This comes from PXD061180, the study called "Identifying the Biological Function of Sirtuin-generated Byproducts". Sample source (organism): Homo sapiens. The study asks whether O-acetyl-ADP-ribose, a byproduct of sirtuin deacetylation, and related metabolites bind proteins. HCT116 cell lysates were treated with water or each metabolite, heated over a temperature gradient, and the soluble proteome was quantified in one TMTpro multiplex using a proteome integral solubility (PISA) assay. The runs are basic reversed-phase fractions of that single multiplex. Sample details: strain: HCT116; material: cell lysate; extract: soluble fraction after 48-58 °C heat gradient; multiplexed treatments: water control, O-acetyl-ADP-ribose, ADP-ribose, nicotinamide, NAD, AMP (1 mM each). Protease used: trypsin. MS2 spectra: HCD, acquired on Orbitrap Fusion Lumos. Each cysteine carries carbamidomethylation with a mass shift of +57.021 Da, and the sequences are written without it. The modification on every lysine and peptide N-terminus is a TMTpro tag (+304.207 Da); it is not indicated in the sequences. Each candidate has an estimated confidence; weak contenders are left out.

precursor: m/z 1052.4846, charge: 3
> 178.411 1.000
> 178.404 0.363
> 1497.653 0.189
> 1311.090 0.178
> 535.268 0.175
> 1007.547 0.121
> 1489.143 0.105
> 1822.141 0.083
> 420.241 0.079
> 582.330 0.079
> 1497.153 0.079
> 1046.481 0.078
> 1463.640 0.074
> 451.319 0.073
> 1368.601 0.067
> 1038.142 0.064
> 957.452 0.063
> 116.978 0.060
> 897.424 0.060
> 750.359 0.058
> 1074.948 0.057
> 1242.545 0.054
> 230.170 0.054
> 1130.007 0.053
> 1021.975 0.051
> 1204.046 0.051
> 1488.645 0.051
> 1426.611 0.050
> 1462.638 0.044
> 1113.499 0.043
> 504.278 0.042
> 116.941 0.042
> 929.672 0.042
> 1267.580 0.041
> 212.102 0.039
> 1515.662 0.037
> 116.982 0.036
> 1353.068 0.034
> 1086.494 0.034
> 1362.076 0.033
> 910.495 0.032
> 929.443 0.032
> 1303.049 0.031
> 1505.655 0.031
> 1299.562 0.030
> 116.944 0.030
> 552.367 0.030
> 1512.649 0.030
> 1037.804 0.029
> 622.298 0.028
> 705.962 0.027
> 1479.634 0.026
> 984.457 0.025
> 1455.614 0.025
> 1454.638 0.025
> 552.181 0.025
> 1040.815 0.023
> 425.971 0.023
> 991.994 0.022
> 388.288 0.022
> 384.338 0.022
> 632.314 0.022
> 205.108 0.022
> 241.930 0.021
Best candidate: DDSQFSEEGSSECTERPPCTTK
Probability: 99%
Lower-ranked matches: none
Precursor mass error: +0.1 ppm
Bond coverage: 14 of 21
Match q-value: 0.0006
Species: Homo sapiens
Observed mass: 3154.432 Da
Order taken from the database: S10-E15, P18-T20
Fragment ions: 420.24 b1, 451.32 y1, 504.28 y6 2+, 535.27 b2, 552.37 y2, 582.33 y7 2+, 622.30 b3, 750.36 b4, 897.42 b5, 910.50 y5, 957.45 y14 2+, 984.46 b6, 1007.55 y6, 1021.98 y15 2+, 1046.48 precursor-H2O 3+, 1074.95 b16 2+, 1086.49 y16 2+, 1113.50 b7, 1130.01 y17 2+, 1242.55 b8, 1267.58 y19 2+, 1299.56 b9, 1311.09 y20 2+, 1353.07 b21 2+, 1368.60 y21 2+, 1455.61 b11-H2O